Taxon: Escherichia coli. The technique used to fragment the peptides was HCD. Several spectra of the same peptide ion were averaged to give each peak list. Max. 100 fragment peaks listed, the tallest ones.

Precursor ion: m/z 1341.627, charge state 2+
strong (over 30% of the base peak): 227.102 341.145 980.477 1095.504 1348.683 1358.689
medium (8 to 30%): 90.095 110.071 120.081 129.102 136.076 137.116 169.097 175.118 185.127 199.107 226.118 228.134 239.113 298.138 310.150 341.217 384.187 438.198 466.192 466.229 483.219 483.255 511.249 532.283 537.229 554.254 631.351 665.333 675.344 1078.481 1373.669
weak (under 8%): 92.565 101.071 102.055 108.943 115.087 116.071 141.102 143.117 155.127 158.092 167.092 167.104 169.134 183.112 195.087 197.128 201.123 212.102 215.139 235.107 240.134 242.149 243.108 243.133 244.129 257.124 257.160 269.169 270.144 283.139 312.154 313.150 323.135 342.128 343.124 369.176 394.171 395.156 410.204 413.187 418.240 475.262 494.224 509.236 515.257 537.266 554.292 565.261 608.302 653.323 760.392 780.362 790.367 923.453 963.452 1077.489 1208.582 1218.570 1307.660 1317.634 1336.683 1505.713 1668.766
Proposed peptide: AAPENAVANAY[Acetyl]DM[Oxidation]VINGYEVGGGSVR
Confidence: 99%
Alternative assignments: none close
Formula: C114H176N32O41S | From protein: Aspartate--tRNA ligase (aspS, P21889) | Protein's organism: Escherichia coli | Residues whose order the peaks leave open: A1-P3, A8-N16, G23-V25
Fragment assignments: imm E at 102.055 | a2 at 115.087 | imm Y at 136.076 | y1-NH3 at 158.092 | y1 at 175.118 | GSV-H2O internal at 226.118 | b3 at 240.134 | AVA internal at 242.149 | GSV internal at 244.129 | ANA internal at 257.124 | y2-NH3 at 257.160 | APE internal at 298.138 | PEN-H2O internal at 323.135 | PEN internal at 341.145 | b4 at 369.176 | y4 at 418.240 | b5-NH3 at 466.192 | y5 at 475.262 | b5 at 483.219 | PENAV internal at 511.249 | y6-NH3 at 515.257 | y6 at 532.283 | b6-NH3 at 537.229 | b6 at 554.254 | y7 at 631.351 | b7 at 653.323 | y8 at 760.392 | y9 at 923.453 | y10-NH3 at 963.452 | y10 at 980.477 | y11-NH3 at 1077.489